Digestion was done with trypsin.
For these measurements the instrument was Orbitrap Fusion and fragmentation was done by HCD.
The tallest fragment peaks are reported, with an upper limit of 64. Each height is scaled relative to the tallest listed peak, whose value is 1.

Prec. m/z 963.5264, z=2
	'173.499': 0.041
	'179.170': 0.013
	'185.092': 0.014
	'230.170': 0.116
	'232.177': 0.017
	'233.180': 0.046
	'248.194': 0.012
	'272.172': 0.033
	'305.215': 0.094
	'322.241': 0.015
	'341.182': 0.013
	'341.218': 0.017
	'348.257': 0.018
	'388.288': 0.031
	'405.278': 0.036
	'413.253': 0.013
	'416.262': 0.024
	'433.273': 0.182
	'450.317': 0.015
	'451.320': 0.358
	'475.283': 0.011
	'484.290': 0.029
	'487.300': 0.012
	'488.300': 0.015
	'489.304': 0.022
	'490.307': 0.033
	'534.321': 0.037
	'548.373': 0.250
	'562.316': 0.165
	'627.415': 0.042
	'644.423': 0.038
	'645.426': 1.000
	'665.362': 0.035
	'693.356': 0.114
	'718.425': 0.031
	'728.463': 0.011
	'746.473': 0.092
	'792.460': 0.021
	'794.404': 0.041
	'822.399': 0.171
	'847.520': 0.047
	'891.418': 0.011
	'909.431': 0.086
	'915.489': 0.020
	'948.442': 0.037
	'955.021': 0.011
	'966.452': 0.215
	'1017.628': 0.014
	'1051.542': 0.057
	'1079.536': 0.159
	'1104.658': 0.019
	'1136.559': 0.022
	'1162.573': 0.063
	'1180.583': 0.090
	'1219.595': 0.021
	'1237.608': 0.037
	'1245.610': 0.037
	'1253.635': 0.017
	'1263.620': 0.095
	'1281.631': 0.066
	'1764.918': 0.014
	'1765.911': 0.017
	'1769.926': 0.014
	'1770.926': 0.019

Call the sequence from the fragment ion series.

In neutral form, the 2+ precursor at m/z 963.5264 has a mass of 1925.038 Da.

y series (read from the C-terminus; start 19.018, water plus a proton):
y1 451.320: +432.302 = K(+304.21)
y2 548.373: +97.053 = P
y3 645.426: +97.053 = P
y4 746.473: +101.047 = T
y5 847.520: +101.047 = T
y7 1017.628: +170.108 = tentatively A + V, or G + L/I, order unknown
y8 1104.658: +87.030 = S
Final y -> MH+: 821.39 = a stretch of undetermined residues

b-ion ladder, read starting at the N-terminus, from a single proton (1.007):
b1 433.273: +432.266 = Q with the terminal +304.21
b2 562.316: +129.043 = E
b3 693.356: +131.040 = M
b4 822.399: +129.043 = E
b5 909.431: +87.032 = S
b6 966.452: +57.021 = G
b7 1079.536: +113.084 = L/I
b8 1180.583: +101.047 = T
b9 1281.631: +101.048 = T
Taking water and the last b ion from MH+ leaves 626.40 = a stretch of undetermined residues

The matched peptide is [TMTpro]-QEMESGITTPPK[TMTpro], calculated mass 1925.043 Da. Note that the steps do not separate L from I.

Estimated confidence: 99%
Fragment ions:
whole tag 305.22
a1 405.28
b1 433.27
y1 451.32
a2 534.32
y2 548.37
b2 562.32
y3-H2O 627.42
y3 645.43
a3 665.36
b3 693.36
y4-H2O 728.46
y4 746.47
a4 794.40
b4 822.40
y5 847.52
b5-H2O 891.42
b5 909.43
b6-H2O 948.44
parent-NH3++ 955.02
b6 966.45
y7 1017.63
a7 1051.54
b7 1079.54
y8 1104.66
b8-H2O 1162.57
b8 1180.58
a9 1253.64
b9-H2O 1263.62
b9 1281.63